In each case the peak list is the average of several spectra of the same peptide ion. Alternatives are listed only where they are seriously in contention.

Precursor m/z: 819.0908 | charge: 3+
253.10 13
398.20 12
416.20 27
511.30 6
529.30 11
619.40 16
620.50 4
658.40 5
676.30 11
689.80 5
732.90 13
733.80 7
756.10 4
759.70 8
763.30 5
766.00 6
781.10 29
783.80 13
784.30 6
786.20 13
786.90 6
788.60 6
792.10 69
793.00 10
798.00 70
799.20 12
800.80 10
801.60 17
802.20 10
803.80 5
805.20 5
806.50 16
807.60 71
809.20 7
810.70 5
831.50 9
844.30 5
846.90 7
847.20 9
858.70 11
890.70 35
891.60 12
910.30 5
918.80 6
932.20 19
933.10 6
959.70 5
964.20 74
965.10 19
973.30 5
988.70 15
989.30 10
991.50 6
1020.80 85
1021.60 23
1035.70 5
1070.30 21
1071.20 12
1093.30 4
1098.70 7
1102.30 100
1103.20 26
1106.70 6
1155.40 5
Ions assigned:
mz,ion
619.40,y5
831.50,y7
1106.70,y9
847.20,y15++
890.70,y16++
964.20,y17++
1020.80,y18++
1102.30,y19++
781.10,y20+++
253.10,b2
416.20,b3
529.30,b4
676.30,b5
763.30,b6
991.50,b8
1098.70,b19++
1155.40,b20++
398.20,b3-H2O
511.30,b4-H2O
658.40,b5-H2O
732.90,y13++ or b19+++
620.50,y5 M+1
Putative IDs:
  DHYLFSVESTGIM(ox)KPDVLFIK [confident, 99%]
Elemental formula: C114H175N25O33S
Matched intensity: 45%
Order not shown by the fragments: V7-E8, S9-I12, M13-K14, P15-D16, V17-F19

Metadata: Taxon: Schizosaccharomyces pombe. Fragmented by CID. Fragment tolerance: 0.5 m/z.